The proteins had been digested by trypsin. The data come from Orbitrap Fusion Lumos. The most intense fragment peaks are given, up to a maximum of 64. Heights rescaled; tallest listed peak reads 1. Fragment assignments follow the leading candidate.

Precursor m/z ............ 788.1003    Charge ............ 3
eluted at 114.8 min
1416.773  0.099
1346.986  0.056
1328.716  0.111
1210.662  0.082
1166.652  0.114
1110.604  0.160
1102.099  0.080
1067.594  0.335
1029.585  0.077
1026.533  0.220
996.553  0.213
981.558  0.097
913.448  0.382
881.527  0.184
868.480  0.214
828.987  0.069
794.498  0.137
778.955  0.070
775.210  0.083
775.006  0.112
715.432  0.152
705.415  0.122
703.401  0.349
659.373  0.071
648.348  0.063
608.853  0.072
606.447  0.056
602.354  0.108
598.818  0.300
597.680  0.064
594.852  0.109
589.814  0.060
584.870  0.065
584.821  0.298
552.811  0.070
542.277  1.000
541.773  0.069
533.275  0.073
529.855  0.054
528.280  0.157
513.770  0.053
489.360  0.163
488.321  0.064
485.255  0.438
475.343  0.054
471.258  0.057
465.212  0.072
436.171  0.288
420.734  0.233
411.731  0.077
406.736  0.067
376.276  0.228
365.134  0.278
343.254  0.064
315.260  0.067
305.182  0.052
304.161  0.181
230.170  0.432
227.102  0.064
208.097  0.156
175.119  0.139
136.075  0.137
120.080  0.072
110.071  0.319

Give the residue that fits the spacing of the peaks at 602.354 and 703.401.
Observed difference: 101.047. Matching residue: threonine (T). Residue mass: 101.048.

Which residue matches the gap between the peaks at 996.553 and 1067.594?
They sit 71.041 apart, and that matches alanine (A) (residue mass 71.037).

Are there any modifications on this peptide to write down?
Yes, the peptide carries a TMT 6/10/11-plex tag on the N-terminus, deamidation on N12 and a TMT 6/10/11-plex tag on K18.

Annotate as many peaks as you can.
y1 at 376.276 | y2 at 489.360 | y5 at 794.498 | y6 at 881.527 | y7 at 996.553 | y8 at 1067.594 | y9 at 1166.652 | b4 at 602.354 | b5 at 703.401 | b6++ at 420.734 | b7++ at 485.255 | b8++ at 542.277 | b9++ at 598.818 | b10++ at 648.348 | b3-H2O at 471.258 | b6-H2O++ at 411.731 | b8-H2O++ at 533.275 | b9-H2O++ at 589.814 | H immonium at 110.071 | F immonium at 120.080 | cleaved tag at 230.170

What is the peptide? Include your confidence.
(tmt)-GAMLTHENIVAN(deam)SSAFLK(tmt)
Conf.: very strong

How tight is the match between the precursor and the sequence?
Theoretical m/z 788.0995; mass error +1.0 ppm.

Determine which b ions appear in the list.
b4, b5, b6, b7, b8, b9 and b10.

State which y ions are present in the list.
y1, y2, y5, y6, y7, y8 and y9.

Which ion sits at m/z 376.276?
For m/z 376.276, the assignment is y1: the last residue (K), charge 1+.